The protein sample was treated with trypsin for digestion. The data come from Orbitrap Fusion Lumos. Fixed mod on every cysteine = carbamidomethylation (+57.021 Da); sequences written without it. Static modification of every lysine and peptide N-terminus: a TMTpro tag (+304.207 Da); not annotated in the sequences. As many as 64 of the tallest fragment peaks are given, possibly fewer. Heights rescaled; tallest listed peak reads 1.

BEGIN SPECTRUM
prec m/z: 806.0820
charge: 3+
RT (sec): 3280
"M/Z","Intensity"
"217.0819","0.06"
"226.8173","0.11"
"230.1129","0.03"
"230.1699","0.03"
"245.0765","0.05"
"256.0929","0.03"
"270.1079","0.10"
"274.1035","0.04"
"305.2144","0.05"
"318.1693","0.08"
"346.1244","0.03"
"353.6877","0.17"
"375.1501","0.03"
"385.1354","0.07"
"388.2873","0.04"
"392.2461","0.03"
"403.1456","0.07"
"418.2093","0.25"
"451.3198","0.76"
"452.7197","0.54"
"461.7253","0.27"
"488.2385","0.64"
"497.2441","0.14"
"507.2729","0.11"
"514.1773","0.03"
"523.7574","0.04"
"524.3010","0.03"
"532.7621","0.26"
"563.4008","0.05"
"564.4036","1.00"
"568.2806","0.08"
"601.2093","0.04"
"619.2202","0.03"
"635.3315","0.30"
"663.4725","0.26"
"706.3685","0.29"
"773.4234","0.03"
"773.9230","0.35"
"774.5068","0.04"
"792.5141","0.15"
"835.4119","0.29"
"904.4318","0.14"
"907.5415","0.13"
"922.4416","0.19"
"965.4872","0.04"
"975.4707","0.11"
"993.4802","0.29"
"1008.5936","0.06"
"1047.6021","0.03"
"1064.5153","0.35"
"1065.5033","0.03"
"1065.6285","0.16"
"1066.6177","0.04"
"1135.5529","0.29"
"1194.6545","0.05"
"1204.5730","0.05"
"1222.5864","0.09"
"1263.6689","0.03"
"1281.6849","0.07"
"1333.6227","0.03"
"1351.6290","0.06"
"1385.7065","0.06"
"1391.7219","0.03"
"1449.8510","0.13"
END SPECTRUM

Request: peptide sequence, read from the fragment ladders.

The precursor at m/z 806.0820, charge 3+, has a neutral mass of 2415.224 Da.

Here is the y series, read from the C-terminus and starting from water plus a proton (19.018):
y1 451.3198: +432.3020 = K(+304.21)
y2 564.4036: +113.0838 = L/I
y3 663.4725: +99.0689 = V
y4 792.5141: +129.0416 = E
y5 907.5415: +115.0274 = D
y6 1008.5936: +101.0521 = T
y ion 1194.6545: +186.0609 = a gap that fits W, or A + D, or E + G (order open)
y ion 1281.6849: +87.0304 = S
From the end of the y ladder to the whole peptide (MH+): 1134.55 = an unread stretch

b ions read from the N-terminal end; the starting point is a proton (1.007):
b1 392.2461: +391.2388 = S with the terminal +304.21
b2 507.2729: +115.0268 = D
b3 635.3315: +128.0586 = Q
b4 706.3685: +71.0370 = A
b5 835.4119: +129.0434 = E
b6 922.4416: +87.0297 = S
b7 993.4802: +71.0386 = A
b8 1064.5153: +71.0351 = A
b9 1135.5529: +71.0376 = A
b10 1222.5864: +87.0335 = S
b11 1351.6290: +129.0426 = E

Joining the ladders at b 1351.6290 and y 1008.5936: 57.02 = G

matched_peptide = SDQAESAAASEGTDEVLK; calculated_mass = 2415.226 Da. The masses do not tell L from I, so that choice is not read from the ladders.

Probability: 0.99
Labelled peaks:
564.4036 y(2)
451.3198 y(1)
1064.5153 b(8)
635.3315 b(3)
835.4119 b(5)
706.3685 b(4)
1135.5529 b(9)
993.4802 b(7)
663.4725 y(3)
922.4416 b(6)
792.5141 y(4)
904.4318 b(6)-H2O
907.5415 y(5)
507.2729 b(2)
975.4707 b(7)-H2O
1222.5864 b(10)
1281.6849 y(9)
403.1456 EGTD internal
1351.6290 b(11)
217.0819 ES internal
1008.5936 y(6)
1194.6545 y(8)
245.0765 DE internal
305.2144 cleaved tag
1204.5730 b(10)-H2O
965.4872 a(7)
274.1035 SEG internal
774.5068 y(4)-H2O
346.1244 TDE internal
1047.6021 y(7)-H2O
392.2461 b(1)
524.3010 y(7)-H2O 2+
375.1501 SEGT internal
1333.6227 b(11)-H2O
230.1129 SAA internal
256.0929 SEG-H2O internal
1263.6689 y(9)-H2O